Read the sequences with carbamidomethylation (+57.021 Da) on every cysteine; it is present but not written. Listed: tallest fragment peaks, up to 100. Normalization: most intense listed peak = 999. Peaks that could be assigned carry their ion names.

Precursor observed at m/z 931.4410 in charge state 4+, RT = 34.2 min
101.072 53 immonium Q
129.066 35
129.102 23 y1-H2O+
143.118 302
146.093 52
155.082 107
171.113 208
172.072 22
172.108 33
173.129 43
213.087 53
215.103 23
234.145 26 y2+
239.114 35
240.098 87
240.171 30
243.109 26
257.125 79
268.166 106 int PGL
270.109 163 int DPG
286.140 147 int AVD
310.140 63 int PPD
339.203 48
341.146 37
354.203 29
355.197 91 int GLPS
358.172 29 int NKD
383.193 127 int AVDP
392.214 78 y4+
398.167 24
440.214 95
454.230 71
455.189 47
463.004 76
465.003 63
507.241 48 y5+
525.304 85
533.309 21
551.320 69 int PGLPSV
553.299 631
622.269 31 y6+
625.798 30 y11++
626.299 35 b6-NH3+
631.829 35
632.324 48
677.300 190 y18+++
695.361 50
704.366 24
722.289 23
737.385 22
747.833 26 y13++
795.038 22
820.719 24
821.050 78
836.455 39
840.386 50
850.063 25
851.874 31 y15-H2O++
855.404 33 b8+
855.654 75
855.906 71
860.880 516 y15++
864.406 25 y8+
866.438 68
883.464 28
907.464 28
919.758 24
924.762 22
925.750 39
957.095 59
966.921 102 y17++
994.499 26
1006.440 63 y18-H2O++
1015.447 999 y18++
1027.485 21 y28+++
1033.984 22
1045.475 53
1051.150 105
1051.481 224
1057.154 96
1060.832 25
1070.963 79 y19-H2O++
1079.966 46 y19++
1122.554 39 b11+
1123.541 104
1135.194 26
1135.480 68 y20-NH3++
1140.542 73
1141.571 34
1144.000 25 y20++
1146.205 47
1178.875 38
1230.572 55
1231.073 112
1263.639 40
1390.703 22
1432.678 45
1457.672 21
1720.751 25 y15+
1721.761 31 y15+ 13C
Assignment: CPSKAVDPGLPSVKQEPPDPEEDKEENKDDSASK (prob. 0.90)
Molecular formula: C155H248N42O62S
Calculated monoisotopic mass: 3721.7265 Da
Mass error: +2.3 ppm
Bond coverage: 15 of 33
Taxon: Homo sapiens

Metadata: Sample source (organism): Homo sapiens. Sample details: strain: U2OS; material: cells; method: Q Exactive HF. Method used for fragmentation: HCD.